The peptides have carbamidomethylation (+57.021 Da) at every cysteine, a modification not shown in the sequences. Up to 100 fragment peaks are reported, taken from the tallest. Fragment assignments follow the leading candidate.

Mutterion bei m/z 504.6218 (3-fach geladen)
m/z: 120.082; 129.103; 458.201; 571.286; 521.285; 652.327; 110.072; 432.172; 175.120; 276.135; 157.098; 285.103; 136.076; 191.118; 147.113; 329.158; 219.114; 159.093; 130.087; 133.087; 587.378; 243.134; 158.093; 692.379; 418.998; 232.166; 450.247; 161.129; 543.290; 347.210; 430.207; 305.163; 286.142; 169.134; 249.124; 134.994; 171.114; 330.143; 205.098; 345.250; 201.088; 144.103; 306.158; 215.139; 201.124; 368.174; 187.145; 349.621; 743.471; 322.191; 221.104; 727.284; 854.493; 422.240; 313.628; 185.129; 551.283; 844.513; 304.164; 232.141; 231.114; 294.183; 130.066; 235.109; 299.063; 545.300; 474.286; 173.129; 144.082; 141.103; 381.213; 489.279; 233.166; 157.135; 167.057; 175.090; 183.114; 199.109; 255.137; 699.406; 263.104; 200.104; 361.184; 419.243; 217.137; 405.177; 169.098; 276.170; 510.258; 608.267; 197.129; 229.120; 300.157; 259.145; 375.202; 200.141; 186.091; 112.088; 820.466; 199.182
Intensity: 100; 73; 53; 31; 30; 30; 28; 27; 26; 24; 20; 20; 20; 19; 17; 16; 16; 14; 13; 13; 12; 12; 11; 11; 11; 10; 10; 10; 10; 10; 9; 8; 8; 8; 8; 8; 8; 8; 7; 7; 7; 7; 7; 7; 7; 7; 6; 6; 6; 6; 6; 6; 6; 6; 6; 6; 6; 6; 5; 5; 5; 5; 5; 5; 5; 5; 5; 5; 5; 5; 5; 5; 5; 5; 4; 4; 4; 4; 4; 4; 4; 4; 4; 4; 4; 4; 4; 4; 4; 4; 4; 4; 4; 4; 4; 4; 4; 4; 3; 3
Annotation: no assignments
Best hit: no confident match
Observed mass: 1510.844 Da

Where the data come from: Organisms in this study: Candidatus Kuenenia stuttgartensis and Candidatus Brocadia sapporoensis. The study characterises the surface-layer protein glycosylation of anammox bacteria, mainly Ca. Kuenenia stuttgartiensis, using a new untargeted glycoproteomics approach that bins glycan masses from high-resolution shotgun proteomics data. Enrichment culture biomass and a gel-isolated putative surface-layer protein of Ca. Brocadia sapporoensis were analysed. The sample: material: enrichment culture biomass. Proteolysis: trypsin. How were the spectra acquired? On Q Exactive, using HCD.